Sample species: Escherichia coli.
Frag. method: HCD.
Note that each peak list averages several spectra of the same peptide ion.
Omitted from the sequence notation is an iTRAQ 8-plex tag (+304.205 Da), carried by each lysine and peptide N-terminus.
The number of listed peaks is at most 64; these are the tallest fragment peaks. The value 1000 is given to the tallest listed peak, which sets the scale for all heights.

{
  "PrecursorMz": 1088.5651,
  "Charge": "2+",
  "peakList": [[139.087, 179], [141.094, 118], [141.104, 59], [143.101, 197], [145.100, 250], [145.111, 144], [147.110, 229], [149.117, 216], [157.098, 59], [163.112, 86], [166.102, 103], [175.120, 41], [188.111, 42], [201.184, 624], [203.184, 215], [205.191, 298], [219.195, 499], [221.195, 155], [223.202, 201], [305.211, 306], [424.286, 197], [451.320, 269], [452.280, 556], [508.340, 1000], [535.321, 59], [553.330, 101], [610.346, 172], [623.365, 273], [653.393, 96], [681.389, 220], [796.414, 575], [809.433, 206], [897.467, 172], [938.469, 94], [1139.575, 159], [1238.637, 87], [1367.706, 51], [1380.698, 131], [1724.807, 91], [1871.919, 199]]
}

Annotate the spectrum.
| m/z | ion |
|---|---|
| 451.320 | y1 |
| 508.340 | y2 |
| 623.365 | y3 |
| 809.433 | y5 |
| 938.469 | y6 |
| 1380.698 | y10 |
| 1724.807 | y14 |
| 452.280 | b1 |
| 553.330 | b2 |
| 610.346 | b3 |
| 681.389 | b4 |
| 796.414 | b5 |
| 897.467 | b6 |
| 1139.575 | b8 |
| 1238.637 | b9 |
| 1367.706 | b10 |
| 535.321 | b2-H2O |
| 424.286 | a1 |
| 653.393 | a4 |
| 305.211 | intact tag |

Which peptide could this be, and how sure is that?
* FTGAN(+0.98)TLEVEGEN(+0.98)GK, probability 0.99

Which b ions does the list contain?
b1, b2, b3, b4, b5, b6, b8, b9 and b10.

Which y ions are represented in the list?
y1, y2, y3, y5, y6, y10 and y14.

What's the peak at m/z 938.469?
The peak at m/z 938.469 belongs to y6, i.e. the last 6 residues (EGENGK), charge 1+.